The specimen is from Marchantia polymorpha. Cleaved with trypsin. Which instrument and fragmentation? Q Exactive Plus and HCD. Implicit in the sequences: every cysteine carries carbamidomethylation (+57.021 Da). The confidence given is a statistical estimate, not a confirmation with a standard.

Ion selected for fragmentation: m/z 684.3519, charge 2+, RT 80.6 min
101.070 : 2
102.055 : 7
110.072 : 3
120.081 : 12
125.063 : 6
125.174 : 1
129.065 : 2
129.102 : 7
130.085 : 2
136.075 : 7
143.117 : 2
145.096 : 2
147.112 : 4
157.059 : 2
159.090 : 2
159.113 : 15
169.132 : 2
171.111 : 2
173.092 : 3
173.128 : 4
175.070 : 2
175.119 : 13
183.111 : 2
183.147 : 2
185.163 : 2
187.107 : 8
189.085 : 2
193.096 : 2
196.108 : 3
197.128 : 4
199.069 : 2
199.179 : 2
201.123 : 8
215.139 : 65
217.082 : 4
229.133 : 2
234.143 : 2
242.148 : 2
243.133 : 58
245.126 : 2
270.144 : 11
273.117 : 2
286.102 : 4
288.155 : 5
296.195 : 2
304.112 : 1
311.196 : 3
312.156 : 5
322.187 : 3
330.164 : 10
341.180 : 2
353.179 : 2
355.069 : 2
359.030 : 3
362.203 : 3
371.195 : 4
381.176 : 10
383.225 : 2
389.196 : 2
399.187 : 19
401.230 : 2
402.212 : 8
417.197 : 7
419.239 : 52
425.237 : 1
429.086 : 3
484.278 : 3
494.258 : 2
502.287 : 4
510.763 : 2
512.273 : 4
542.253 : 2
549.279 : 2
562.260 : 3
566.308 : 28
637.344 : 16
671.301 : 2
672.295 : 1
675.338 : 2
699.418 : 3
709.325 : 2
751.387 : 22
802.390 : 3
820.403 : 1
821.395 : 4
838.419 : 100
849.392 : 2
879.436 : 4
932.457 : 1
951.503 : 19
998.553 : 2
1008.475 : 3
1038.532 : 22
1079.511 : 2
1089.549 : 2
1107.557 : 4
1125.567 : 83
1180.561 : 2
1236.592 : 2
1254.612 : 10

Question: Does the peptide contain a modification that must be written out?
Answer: No, there is none to report.

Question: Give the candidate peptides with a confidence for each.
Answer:
  LESSISNAFPFR (confidence 0.99)

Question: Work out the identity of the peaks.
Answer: {"Imm-E": 102.055, "Imm-F": 120.081, "internal SS-H2O": 157.059, "internal SI-CO": 173.128, "internal SS": 175.070, "y1": 175.119, "internal SI-H2O": 183.111, "internal ES-CO": 189.085, "internal ES-H2O": 199.069, "internal SI": 201.123, "a2": 215.139, "internal ES": 217.082, "b2": 243.133, "internal FP": 245.126, "internal SSI-H2O": 270.144, "internal SNA": 273.117, "internal ESS-H2O": 286.102, "internal SSI": 288.155, "internal ESS": 304.112, "b3-H2O": 312.156, "y2": 322.187, "b3": 330.164, "b4-H2O": 399.187, "y3-H2O": 401.230, "y3-NH3": 402.212, "b4": 417.197, "y3": 419.239, "y9-H2O^2": 510.763, "b5-H2O": 512.273, "y4-NH3": 549.279, "y4": 566.308, "y5": 637.344, "p-H2O^2": 675.338, "y6": 751.387, "b8": 802.390, "y7-H2O": 820.403, "y7-NH3": 821.395, "y7": 838.419, "y8": 951.503, "y9": 1038.532, "y10-H2O": 1107.557, "y10": 1125.567, "y11-H2O": 1236.592, "y11": 1254.612}

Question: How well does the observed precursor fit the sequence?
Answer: Calculated m/z 684.3513 implies an error of +0.8 ppm.

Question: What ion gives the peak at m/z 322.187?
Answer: At m/z 322.187: y2, corresponding to the last 2 residues (FR), charge 1+.